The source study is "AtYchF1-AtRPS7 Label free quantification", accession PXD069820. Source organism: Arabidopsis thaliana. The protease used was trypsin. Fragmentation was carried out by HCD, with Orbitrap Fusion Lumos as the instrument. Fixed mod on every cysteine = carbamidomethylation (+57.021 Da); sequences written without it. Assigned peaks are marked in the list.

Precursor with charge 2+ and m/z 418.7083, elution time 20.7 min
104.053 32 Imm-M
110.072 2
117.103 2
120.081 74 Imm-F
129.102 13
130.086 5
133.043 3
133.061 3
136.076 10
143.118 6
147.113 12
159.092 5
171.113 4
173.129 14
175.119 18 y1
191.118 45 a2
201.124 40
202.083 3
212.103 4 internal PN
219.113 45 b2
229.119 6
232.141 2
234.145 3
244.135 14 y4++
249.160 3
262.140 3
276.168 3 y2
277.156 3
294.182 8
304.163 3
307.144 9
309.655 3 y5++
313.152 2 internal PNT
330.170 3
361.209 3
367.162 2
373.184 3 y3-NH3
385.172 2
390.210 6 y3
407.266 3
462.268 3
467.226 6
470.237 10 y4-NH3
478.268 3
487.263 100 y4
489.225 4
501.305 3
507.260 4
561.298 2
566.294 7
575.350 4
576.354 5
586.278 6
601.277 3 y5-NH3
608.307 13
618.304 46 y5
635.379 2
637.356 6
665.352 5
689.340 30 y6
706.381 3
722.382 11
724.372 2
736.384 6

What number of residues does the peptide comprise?
Residue count: 7.

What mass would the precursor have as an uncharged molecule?
(m/z − 1.00728) × 2 = 835.402 Da.

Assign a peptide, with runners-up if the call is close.
FAMPNTR
How sure: 0.99
Lower-ranked matches: -

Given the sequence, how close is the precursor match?
Theory gives m/z 418.7078; the error is then +1.2 ppm.

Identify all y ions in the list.
y1, y2, y3, y4, y5 and y6.

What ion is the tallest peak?
Ion: y4. m/z: 487.263. Corresponds to the last 4 residues (PNTR), charge 1+.

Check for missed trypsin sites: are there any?
None present.